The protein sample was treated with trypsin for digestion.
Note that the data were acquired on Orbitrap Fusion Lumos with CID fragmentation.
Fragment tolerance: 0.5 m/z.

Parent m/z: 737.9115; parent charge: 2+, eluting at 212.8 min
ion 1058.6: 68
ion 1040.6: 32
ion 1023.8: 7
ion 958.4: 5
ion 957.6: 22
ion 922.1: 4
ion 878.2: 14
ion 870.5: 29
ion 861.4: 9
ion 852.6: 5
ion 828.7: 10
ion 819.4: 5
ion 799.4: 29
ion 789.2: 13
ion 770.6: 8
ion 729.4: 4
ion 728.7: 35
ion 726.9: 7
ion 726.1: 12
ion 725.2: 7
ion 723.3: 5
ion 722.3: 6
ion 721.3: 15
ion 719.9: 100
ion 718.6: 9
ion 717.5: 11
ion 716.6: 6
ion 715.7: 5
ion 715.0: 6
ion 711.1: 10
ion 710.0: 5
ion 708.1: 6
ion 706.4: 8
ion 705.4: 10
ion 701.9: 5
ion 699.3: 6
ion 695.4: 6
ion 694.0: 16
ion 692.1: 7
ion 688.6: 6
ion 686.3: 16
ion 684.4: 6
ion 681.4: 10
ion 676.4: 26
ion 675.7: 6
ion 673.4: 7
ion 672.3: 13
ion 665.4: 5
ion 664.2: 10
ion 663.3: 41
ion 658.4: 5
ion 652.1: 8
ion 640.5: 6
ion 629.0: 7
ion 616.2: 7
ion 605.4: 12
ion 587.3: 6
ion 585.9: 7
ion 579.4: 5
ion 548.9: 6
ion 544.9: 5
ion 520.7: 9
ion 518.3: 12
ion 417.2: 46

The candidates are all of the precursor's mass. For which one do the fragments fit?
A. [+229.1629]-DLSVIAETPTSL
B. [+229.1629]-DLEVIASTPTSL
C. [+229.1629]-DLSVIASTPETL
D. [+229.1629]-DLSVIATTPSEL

B; [+229.1629]-DLEVIASTPTSL. Matched b and y ion counts: 7 for A, 11 for B, 3 for C and 3 for D.

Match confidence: 0.99
Marked peaks: 417.2 -> y4; 518.3 -> y5; 605.4 -> y6; 676.4 -> y7; 686.3 -> b4; 799.4 -> b5; 870.5 -> b6; 957.6 -> b7; 1058.6 -> b8; 1040.6 -> b8-H2O; 728.7 -> p-H2O^2; 958.4 -> b7 iso1